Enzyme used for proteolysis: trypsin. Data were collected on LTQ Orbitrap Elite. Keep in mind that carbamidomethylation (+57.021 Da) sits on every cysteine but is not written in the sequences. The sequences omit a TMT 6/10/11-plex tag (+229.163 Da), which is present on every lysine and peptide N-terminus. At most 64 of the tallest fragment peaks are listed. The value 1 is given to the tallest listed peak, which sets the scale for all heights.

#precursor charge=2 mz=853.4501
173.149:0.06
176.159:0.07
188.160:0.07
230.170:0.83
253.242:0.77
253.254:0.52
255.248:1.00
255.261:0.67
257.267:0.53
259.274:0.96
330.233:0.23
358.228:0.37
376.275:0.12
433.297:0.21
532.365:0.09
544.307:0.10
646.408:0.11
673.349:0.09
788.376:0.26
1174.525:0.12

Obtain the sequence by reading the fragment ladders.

The 2+ precursor at m/z 853.4501 corresponds to a neutral mass of 1704.886 Da.

y series, read from the C-terminus, beginning at water plus a proton (19.018):
y1 376.275: +357.257 = K(+229.16)
y2 433.297: +57.022 = G
y3 532.365: +99.068 = V
y4 646.408: +114.043 = N
What remains between the final y ion and the whole peptide (MH+)? 1059.48 = an open gap

b series, N-terminal end first, starting from the mass of a proton (1.007):
b1 358.228: +357.221 = Q with the terminal +229.16
b2 544.307: +186.079 = W
b3 673.349: +129.042 = E
b4 788.376: +115.027 = D
b(n) 1174.525: +386.149 = an open gap
Beyond the last b ion, up to the whole peptide (MH+, less water): 513.36 = maybe K(+229.16) + R; order not shown

Across the two ladders, b 788.376 to the complement of y 646.408: 272.12 = an open gap

From these steps alone: QWED<272.12>NVGK.

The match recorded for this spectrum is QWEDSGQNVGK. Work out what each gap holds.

Gap 272.12 -> SGQ (272.112)
Peptide mass: 1704.884 Da (calculated).

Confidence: secure
Explained peaks:
376.275: y1
433.297: y2
532.365: y3
646.408: y4
358.228: b1
544.307: b2
673.349: b3
788.376: b4
1174.525: b8
330.233: a1
230.170: intact tag